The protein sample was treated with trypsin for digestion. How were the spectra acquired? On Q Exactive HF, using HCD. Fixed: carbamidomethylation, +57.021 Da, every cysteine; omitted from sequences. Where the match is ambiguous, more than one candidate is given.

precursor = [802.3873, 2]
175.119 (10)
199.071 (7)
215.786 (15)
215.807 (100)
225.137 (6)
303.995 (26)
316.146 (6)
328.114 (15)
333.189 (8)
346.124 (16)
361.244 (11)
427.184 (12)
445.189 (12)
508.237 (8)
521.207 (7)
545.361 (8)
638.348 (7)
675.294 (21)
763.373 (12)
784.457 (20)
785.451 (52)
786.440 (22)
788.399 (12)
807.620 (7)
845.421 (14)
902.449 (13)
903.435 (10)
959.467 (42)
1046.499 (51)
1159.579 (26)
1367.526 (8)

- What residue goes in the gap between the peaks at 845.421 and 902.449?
  Delta = 57.028; match: glycine (G) (residue mass 57.021).

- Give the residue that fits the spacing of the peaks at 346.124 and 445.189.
  The gap amounts to 99.065; the matching residue is valine (V) at residue mass 99.068.

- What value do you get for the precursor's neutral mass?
  It comes to 1602.760 Da, via (m/z − 1.00728) × 2.

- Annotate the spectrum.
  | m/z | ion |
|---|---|
| 175.12 | y1 |
| 333.19 | y3 |
| 788.40 | y10 |
| 845.42 | y11 |
| 902.45 | y12 |
| 959.47 | y13 |
| 1046.50 | y14 |
| 1159.58 | y15 |
| 346.12 | b3 |
| 445.19 | b4 |
| 199.07 | b2-H2O |
| 328.11 | b3-H2O |
| 427.18 | b4-H2O |

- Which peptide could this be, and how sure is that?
  ESEVLSGGGGGGGGAVSAR, probability 0.99

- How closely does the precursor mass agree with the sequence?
  Taking 802.3872 as the calculated m/z, the error equals +0.2 ppm.

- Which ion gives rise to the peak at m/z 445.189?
  The peak at m/z 445.189 belongs to b4, i.e. the first 4 residues (ESEV), charge 1+.

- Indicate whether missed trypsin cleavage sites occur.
  None were missed.

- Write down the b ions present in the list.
  b3 and b4.